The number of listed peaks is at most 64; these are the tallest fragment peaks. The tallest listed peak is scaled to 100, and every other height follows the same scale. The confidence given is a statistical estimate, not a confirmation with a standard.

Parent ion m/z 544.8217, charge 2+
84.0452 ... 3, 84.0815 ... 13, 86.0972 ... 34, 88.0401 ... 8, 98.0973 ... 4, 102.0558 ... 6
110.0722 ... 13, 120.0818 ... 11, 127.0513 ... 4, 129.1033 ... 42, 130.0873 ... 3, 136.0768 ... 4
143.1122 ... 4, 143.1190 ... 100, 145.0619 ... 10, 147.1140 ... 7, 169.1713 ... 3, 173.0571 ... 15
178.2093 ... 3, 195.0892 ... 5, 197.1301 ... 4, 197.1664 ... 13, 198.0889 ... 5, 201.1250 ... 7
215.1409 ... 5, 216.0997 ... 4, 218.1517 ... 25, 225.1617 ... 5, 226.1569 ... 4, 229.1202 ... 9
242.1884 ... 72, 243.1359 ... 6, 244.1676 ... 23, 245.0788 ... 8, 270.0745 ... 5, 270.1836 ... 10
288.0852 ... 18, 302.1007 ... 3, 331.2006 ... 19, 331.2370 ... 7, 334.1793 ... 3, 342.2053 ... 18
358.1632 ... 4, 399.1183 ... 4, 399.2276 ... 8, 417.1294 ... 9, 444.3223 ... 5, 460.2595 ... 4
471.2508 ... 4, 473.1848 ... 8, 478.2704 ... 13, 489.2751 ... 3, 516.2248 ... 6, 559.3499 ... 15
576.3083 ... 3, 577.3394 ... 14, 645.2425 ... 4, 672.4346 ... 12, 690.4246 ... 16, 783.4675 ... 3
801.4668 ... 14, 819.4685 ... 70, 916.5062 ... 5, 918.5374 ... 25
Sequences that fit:
- (ac)-IFNIDIIAK [secure]
Elemental formula: C52H85N11O14
Calculated mass: 1087.6277 Da
Intensity explained: 23%
Bond coverage: 6 of 8
Order not fixed by the main ion series: I1-N3
Interpreted peaks: imm K-NH3 84.08, imm L/I 86.10, imm D 88.04, imm F 120.08, y1-H2O 129.10, y1-NH3 130.09, y1 147.11, y2-NH3 201.13, y2 218.15, y3 331.24, y4 444.32, y5 559.35, y6 672.43

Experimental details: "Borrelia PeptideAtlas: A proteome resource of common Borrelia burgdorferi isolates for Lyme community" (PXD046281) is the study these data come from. Biological source: Borreliella burgdorferi. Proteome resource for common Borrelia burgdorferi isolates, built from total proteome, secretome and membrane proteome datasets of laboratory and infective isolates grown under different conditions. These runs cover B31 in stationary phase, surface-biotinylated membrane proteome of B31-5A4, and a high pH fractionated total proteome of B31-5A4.